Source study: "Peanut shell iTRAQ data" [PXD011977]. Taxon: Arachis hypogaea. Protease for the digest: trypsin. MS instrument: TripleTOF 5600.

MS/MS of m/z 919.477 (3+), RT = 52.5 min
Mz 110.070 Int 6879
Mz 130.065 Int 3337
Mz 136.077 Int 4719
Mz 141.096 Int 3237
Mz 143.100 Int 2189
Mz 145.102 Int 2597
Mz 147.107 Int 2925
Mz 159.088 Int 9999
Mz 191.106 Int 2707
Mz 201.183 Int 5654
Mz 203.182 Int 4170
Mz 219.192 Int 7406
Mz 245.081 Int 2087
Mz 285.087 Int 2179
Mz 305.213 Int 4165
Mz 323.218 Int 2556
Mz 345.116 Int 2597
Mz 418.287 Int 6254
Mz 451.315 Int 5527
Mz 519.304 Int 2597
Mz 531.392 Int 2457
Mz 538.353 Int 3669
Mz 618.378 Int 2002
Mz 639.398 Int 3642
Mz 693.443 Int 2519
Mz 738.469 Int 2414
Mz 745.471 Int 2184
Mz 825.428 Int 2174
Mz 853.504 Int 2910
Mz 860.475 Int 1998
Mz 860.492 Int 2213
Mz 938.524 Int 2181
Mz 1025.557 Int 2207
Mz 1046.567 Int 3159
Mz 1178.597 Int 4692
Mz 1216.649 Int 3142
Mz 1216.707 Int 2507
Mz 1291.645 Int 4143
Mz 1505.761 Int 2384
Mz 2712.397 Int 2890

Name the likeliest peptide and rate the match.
{"[iTRAQ8plex]-LLVDDEGLGWDEAWDVTSK[iTRAQ8plex]": 0.99}

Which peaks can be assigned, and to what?
451.315 -> y(1)+, 538.353 -> y(2)+, 639.398 -> y(3)+, 738.469 -> y(4)+, 853.504 -> y(5)+, 745.471 -> b(4)+, 860.492 -> b(5)+, 1046.567 -> b(7)+, 1216.649 -> b(9)+, 305.213 -> cleaved tag

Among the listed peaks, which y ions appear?
y1, y2, y3, y4 and y5.

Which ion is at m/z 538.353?
mz=538.353; ion=y(2)+; description=the last 2 residues (SK), charge 1+

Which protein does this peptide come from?
Alpha-1,4 glucan phosphorylase (Ahy_B01g051884, A0A445AN05), residues 363 to 381; it is shared, with other genes numbering 1.

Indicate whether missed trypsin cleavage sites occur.
Count: 0.